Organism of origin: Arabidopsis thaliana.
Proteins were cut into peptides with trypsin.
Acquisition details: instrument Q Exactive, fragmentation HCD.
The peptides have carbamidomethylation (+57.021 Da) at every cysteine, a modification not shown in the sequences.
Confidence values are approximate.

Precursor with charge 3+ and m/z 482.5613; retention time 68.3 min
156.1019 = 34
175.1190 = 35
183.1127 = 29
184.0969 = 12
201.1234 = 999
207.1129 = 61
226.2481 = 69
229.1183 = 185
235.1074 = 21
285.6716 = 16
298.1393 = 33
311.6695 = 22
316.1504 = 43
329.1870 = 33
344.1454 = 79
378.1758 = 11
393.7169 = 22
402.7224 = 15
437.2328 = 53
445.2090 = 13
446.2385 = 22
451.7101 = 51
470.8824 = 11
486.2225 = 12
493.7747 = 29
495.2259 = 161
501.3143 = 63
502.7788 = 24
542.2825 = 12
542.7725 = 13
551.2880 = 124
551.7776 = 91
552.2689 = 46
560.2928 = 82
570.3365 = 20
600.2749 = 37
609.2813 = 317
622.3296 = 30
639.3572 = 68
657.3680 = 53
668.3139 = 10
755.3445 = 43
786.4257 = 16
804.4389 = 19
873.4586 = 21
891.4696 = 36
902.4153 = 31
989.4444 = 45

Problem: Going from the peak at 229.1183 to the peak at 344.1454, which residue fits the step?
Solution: Observed 115.0271, residue mass 115.0269, matched to aspartate (D).

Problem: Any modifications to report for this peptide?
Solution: Yes. To be listed: phosphorylation on S8.

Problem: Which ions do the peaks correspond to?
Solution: 201.1234 a2+, 609.2813 y10++, 229.1183 b2+, 495.2259 y8++, 560.2928 y10-H3PO4++, 344.1454 b3+, 501.3143 y4+, 207.1129 internal SF-CO, 657.3680 y6-H3PO4+, 451.7101 y7++, 989.4444 y8+, 316.1504 a3+, 755.3445 y6+, 600.2749 y10-H2O++, 891.4696 y8-H3PO4+, 175.1190 y1+, 329.1870 y6-H3PO4++, 902.4153 y7+, 502.7788 y9-H3PO4++, 446.2385 y8-H3PO4++, 235.1074 internal SF, 570.3365 y5-H3PO4+, 804.4389 y7-H3PO4+, 285.6716 y5-H3PO4++, 402.7224 y7-H3PO4++, 486.2225 y8-H2O++, 378.1758 y6++, 668.3139 y5+

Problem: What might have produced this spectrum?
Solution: DIDLSFSS(ph)PTKR
Estimated confidence: 99%